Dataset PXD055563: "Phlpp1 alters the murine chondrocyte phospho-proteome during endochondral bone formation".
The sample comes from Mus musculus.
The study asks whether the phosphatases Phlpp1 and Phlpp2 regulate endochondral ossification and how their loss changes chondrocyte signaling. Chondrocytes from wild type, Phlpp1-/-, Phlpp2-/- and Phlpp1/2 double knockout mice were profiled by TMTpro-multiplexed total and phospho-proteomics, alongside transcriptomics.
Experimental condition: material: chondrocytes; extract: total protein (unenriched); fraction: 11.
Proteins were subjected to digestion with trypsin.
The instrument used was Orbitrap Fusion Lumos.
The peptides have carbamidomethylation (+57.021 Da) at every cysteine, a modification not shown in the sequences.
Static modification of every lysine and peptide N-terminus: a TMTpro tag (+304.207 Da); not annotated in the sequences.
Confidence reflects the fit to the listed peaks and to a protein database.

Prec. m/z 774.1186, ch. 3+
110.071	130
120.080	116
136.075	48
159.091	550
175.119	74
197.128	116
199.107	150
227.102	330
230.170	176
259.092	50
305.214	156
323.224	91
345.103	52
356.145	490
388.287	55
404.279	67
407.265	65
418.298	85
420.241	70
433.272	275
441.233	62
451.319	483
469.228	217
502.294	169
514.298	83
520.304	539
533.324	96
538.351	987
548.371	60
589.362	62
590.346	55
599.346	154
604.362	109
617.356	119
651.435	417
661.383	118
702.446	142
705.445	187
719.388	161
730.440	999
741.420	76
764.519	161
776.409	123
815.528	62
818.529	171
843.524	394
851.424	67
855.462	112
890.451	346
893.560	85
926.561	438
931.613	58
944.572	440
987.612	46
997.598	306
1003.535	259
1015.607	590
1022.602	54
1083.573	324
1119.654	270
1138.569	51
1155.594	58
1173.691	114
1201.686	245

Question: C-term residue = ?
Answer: Lysine [K].

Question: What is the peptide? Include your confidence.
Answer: QSPLITAWPEELISK
Probability: 0.99

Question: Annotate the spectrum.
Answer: 730.440: b4, 538.351: y2, 1015.607: b7, 159.091: imm(W), 520.304: b2, 356.145: internal PEE, 451.319: y1, 944.572: b6, 926.561: b6-H2O, 651.435: y3, 843.524: b5, 227.102: internal PE, 997.598: b7-H2O, 433.272: b1, 1119.654: y7, 1201.686: b8, 469.228: internal PEEL, 502.294: b2-H2O, 764.519: y4, 305.214: whole tag, 599.346: b3-H2O, 199.107: internal PE-CO, 702.446: a4, 617.356: b3, 1173.691: a8, 893.560: y5, 815.528: a5, 589.362: a3, 1022.602: y6, 259.092: internal EE, 987.612: a7

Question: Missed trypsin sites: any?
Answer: No, none.

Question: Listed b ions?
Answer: b1, b2, b3, b4, b5, b6, b7 and b8.

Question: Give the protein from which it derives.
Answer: GDH/6PGL endoplasmic bifunctional protein (H6pd, Q8CFX1), residues 550 to 564.

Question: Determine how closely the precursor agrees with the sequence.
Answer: That is an error of +0.2 ppm, since the calculated m/z is 774.1185.